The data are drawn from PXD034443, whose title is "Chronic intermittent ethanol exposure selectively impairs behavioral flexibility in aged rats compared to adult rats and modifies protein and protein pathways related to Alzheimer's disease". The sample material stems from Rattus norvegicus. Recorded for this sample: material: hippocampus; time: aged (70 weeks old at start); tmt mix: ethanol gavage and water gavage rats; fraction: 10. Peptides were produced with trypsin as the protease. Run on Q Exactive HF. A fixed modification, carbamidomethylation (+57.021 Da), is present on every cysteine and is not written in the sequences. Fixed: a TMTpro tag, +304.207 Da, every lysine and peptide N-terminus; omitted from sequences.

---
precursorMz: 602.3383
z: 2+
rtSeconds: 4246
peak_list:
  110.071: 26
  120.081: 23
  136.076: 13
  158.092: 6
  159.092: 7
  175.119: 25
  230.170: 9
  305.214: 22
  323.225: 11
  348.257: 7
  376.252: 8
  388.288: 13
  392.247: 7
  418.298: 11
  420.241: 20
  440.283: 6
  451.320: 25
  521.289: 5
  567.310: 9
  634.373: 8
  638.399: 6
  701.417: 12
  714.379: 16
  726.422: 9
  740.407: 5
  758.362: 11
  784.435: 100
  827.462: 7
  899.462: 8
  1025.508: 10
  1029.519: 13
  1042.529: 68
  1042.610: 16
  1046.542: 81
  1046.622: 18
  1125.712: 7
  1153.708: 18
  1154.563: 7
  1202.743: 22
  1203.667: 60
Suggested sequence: N(deam)FFLTTR (98%)
Mods: deamidation on N1
Chemical formula: C50[13C]7H87N11[15N]2O15
Calculated mass: 1202.6620 Da
Bond coverage: 5 of 6
Source protein: Calpain-2 catalytic subunit (Capn2, Q07009)
Protein positions: 451-457
Measured neutral mass: 1202.662 Da
Order not fixed by the main ion series: none
Identified fragments:
784.435 y6
1203.667 p
175.119 y1
120.081 imm. F
305.214 cleaved tag
420.241 b1
714.379 b3
567.310 b2
392.247 a1
827.462 b4
158.092 y1-NH3